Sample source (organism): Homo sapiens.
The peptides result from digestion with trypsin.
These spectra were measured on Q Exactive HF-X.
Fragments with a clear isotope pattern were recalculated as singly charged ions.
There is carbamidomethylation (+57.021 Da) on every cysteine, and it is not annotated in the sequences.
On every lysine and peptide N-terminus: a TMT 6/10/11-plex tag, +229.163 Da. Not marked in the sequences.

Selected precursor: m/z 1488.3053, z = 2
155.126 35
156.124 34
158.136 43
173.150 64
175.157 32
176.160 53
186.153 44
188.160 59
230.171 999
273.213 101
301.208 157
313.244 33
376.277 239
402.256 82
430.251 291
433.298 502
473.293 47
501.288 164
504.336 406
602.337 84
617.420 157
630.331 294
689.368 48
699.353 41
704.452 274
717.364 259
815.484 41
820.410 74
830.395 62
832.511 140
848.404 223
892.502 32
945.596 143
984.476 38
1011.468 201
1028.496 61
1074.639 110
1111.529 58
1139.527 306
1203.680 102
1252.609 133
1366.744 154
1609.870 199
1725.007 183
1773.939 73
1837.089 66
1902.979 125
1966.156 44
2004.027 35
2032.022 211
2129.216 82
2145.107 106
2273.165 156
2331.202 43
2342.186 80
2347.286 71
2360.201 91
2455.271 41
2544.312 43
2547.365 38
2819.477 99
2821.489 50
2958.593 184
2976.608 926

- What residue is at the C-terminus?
  Residue: lysine (K).

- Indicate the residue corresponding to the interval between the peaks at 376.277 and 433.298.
  A residue mass of 57.021, that of glycine (G), matches the observed gap of 57.021.

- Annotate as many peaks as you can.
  [(230.171, "intact tag"), (273.213, "a1"), (301.208, "b1"), (376.277, "y1"), (402.256, "a2"), (430.251, "b2"), (433.298, "y2"), (473.293, "a3"), (501.288, "b3"), (504.336, "y3"), (602.337, "a4"), (617.420, "y4"), (630.331, "b4"), (689.368, "a5"), (699.353, "b5-H2O"), (704.452, "y5"), (717.364, "b5"), (815.484, "y6-NH3"), (820.410, "a6"), (830.395, "b6-H2O"), (832.511, "y6"), (848.404, "b6"), (945.596, "y7"), (1011.468, "b7"), (1074.639, "y8"), (1111.529, "a8"), (1139.527, "b8"), (1203.680, "y9"), (1252.609, "b9"), (1366.744, "y10"), (1609.870, "b10"), (1837.089, "y12"), (2342.186, "b16-NH3"), (2455.271, "b17-NH3")]

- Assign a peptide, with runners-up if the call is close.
  AEAESMYQIKYEELQSLAGK (99%)

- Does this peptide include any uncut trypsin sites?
  The chain stayed uncut after K10, which makes 1.

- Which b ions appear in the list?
  b1, b2, b3, b4, b5, b6, b7, b8, b9 and b10.

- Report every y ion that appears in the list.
  y1, y2, y3, y4, y5, y6, y7, y8, y9, y10 and y12.